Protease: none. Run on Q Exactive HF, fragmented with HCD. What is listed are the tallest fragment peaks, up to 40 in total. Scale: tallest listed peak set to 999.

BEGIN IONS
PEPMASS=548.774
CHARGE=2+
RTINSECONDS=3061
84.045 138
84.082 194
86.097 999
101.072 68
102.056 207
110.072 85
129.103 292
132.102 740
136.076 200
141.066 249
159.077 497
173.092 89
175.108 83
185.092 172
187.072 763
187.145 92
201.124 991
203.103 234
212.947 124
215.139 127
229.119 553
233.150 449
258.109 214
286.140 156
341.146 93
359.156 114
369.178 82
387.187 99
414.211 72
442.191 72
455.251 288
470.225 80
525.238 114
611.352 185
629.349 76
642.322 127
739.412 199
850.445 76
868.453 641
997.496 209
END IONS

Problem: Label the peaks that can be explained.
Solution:
132.102: y1 +L
233.150: y2 +T
187.072: b2 +GE
258.109: b3 +A
359.156: b4 +T
215.139: y2-H2O
341.146: b4-H2O
442.191: b5-H2O
159.077: a2
84.045: Imm-E-H2O
86.097: Imm-L/I
102.056: Imm-E

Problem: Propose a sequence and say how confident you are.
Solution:
  GEATTTTTTTL - high

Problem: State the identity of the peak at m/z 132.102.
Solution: At m/z 132.102 the ion is y1, which denotes the last residue (L), charge 1+.

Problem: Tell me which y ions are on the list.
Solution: y1 and y2.